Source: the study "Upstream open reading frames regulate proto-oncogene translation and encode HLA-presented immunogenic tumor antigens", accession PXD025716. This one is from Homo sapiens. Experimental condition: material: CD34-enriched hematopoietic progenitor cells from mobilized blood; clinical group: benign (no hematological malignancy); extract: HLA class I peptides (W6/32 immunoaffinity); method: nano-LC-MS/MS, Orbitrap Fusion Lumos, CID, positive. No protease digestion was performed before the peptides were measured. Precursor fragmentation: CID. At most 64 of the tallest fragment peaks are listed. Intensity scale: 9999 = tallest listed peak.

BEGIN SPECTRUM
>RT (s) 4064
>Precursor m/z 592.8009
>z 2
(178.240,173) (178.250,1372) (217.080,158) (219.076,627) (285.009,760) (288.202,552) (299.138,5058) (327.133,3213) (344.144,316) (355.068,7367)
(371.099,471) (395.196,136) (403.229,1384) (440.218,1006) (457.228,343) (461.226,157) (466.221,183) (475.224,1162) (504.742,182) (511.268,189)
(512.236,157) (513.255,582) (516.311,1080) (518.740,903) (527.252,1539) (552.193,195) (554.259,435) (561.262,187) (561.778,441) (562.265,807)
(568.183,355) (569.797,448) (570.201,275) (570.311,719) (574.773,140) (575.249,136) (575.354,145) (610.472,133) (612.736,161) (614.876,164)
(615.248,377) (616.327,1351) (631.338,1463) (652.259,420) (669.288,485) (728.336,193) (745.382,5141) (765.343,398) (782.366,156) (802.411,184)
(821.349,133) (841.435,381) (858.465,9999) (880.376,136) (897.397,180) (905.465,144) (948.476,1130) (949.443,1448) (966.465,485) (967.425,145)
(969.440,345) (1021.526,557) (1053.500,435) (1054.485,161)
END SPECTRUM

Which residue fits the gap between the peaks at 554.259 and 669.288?
Peak-to-peak difference 115.029; matches aspartate (D), residue mass 115.027.

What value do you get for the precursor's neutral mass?
First m/z − 1.00728, then × 2: 1183.587 Da.

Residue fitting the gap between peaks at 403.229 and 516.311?
Subtraction gives 113.082, which matches the residue mass of leucine or isoleucine (L/I) (113.084).

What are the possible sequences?
YYLNDLDRI - near certain

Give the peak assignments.
288.20 (y2) | 299.14 (a2) | 327.13 (b2) | 344.14 (internal DLD) | 403.23 (y3) | 440.22 (b3) | 511.27 (y8++) | 516.31 (y4) | 518.74 (b8-NH3++) | 527.25 (b8++) | 554.26 (b4) | 631.34 (y5) | 652.26 (b5-NH3) | 669.29 (b5) | 745.38 (y6) | 765.34 (b6-NH3) | 782.37 (b6) | 841.44 (y7-NH3) | 858.47 (y7) | 880.38 (b7-NH3) | 897.40 (b7) | 1021.53 (y8) | 1053.50 (b8)

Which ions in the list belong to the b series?
b2, b3, b4, b5, b6, b7 and b8.

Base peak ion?
Ion: y7. m/z: 858.465. Corresponds to the last 7 residues (LNDLDRI), charge 1+.

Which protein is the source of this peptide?
Guanine nucleotide-binding protein G(i) subunit alpha-3 (GNAI3, P08754), residues 154 to 162; it is shared, with other genes numbering 2.